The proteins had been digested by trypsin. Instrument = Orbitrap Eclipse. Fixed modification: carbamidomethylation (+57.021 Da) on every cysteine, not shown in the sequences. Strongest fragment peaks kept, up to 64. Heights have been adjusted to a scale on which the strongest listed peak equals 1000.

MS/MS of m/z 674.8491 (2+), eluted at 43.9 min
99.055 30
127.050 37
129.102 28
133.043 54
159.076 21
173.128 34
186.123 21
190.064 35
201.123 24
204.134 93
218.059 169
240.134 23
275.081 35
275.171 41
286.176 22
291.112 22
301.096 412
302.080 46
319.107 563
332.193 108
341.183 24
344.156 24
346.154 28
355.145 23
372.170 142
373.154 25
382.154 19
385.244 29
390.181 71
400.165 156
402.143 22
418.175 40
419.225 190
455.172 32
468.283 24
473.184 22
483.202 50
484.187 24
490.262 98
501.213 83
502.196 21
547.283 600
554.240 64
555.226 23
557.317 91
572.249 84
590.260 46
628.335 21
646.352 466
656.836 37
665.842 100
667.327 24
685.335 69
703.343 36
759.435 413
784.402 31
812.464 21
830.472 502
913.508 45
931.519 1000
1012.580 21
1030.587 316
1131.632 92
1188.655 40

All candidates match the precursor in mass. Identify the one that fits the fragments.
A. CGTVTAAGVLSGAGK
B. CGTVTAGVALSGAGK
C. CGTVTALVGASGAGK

Answer: C
Compare the matched b and y ions: 14 for A, 14 for B and 18 for C.

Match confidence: 99%
Fragment ions: 931.52 is y_11, 547.28 is y_7, 319.11 is b_3, 830.47 is y_10, 646.35 is y_8, 759.44 is y_9, 301.10 is b_3-H2O, 1030.59 is y_12, 419.23 is y_5, 218.06 is b_2, 400.17 is b_4-H2O, 332.19 is y_4, 665.84 is prec-H2O^2+, 490.26 is y_6, 204.13 is y_2, 1131.63 is y_13, 557.32 is y_13-H2O^2+, 572.25 is b_6-H2O, 501.21 is b_5-H2O, 390.18 is a_4, 685.34 is b_7-H2O, 133.04 is a_1, 590.26 is b_6, 913.51 is y_11-H2O, 275.17 is y_3, 1188.66 is y_14, 418.18 is b_4, 703.34 is b_7, 190.06 is a_2, 173.13 is internal TV-CO, 784.40 is b_8-H2O, 385.24 is internal VTAL, 129.10 is y_1-H2O, 201.12 is internal TV, 291.11 is a_3, 286.18 is internal TAL, 186.12 is y_2-H2O, 1012.58 is y_12-H2O, 159.08 is internal GT, 628.34 is y_8-H2O, 812.46 is y_10-H2O